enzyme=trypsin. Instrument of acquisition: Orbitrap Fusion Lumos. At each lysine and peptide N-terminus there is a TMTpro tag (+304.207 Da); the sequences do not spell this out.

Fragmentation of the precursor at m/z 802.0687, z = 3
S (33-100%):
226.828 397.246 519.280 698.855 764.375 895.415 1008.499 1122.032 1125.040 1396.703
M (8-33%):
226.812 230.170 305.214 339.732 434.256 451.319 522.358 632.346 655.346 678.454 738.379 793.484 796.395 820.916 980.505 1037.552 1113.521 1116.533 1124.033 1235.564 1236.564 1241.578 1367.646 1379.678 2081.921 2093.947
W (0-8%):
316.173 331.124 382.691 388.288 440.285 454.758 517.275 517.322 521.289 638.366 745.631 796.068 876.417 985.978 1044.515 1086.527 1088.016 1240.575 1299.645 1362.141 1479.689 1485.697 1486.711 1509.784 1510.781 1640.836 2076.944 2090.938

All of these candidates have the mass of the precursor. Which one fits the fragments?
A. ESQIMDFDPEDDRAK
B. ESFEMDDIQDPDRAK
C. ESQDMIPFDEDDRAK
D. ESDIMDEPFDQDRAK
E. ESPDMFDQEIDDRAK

ESQDMIPFDEDDRAK, listed as C. In terms of matched b and y ions, the counts are 16 for A, 9 for B, 22 for C, 9 for D and 10 for E.

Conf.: 0.99
Explained peaks: 305.214 = intact tag | 331.124 = internal SQD | 339.732 = y3^2 | 397.246 = y4^2 | 434.256 = b1 | 451.319 = y1 | 454.758 = y5^2 | 519.280 = y6^2 | 521.289 = b2 | 522.358 = y2 | 678.454 = y3 | 698.855 = y9^2 | 764.375 = b4 | 793.484 = y4 | 796.068 = prec-H2O^3 | 796.395 = prec-NH3^3 | 820.916 = y11^2 | 895.415 = b5 | 980.505 = a6 | 985.978 = y14^2 | 1008.499 = b6 | 1037.552 = y6 | 1299.645 = y8 | 1367.646 = b9 | 1379.678 = y9-NH3 | 1396.703 = y9 | 1509.784 = y10 | 1510.781 = y10 M+1 | 1640.836 = y11